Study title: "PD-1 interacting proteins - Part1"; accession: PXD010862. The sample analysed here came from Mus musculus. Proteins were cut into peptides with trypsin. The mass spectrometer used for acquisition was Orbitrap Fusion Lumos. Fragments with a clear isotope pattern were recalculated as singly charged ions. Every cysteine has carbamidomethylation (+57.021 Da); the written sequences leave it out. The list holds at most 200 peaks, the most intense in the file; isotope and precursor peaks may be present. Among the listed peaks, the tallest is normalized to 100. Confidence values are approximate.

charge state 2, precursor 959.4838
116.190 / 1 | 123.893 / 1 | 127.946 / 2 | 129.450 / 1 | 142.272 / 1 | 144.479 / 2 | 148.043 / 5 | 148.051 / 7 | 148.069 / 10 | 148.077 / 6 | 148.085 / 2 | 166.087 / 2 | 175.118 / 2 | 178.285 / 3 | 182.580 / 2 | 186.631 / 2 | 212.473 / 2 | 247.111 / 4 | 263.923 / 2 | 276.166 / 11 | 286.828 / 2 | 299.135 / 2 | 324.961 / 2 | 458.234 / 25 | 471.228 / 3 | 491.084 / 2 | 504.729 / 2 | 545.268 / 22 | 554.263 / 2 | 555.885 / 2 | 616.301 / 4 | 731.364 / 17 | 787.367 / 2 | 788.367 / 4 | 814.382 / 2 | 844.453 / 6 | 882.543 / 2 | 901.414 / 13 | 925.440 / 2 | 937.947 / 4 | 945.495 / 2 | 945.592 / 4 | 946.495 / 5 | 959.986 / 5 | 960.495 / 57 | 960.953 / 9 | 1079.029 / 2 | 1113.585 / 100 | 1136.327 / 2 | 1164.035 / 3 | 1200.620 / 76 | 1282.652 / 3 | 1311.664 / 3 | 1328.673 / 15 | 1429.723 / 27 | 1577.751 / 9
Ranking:
1. DIIM[Oxidation]TQSPATLSVTPGDR (confidence 0.99)
Modifications: oxidation on M4
Calculated mass: 1916.9513 Da
Bond coverage: 9 of 17
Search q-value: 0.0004
Organism: Mus musculus
Neutral mass: 1916.953 Da
Order not shown by the fragments: D1-M4, P8-A9, S12-V13, T14-D17
Fragment assignments:
y1 175.118
b4-H2O 471.228
y5 545.268
y7 731.364
b7-H2O 787.367
y8 844.453
y9 945.495
y11 1113.585
y12 1200.620
y13 1328.673
y14 1429.723